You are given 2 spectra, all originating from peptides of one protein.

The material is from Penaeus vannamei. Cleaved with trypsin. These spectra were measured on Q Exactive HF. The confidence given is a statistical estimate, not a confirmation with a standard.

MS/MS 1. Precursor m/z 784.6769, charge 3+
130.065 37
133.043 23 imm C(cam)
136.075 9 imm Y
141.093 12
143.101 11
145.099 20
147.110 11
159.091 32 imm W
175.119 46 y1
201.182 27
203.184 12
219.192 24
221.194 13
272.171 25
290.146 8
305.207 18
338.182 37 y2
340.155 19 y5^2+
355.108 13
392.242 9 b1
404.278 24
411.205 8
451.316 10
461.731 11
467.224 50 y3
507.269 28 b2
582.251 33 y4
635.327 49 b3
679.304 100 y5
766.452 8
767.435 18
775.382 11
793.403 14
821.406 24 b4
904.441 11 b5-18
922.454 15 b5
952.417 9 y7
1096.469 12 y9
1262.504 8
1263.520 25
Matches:
1. [+304.2054]-SDQWTC[+57.0215]SSGSC[+57.0215]IPN[+0.9840]EYR: 99%

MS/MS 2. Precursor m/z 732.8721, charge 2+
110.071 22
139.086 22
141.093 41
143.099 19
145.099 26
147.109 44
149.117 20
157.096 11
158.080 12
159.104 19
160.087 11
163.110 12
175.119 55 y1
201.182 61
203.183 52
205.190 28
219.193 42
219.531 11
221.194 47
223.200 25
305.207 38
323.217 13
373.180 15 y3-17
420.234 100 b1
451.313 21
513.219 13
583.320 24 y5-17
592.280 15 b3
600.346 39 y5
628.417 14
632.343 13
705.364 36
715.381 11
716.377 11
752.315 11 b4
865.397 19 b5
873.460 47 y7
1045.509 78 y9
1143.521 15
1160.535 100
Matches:
1. [+304.2054]-N[+0.9840]GDC[+57.0215]IPISQR: 99%

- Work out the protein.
  Putative basement membrane-specific heparan sulfate proteoglycan core protein isoform X13 (C7M84_008384, A0A423T9T3).

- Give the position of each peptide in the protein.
  NGDCIPISQR (128-137), SDQWTCSSGSCIPNEYR (157-173).

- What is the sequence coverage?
  They cover 27 of 373 residues (7%).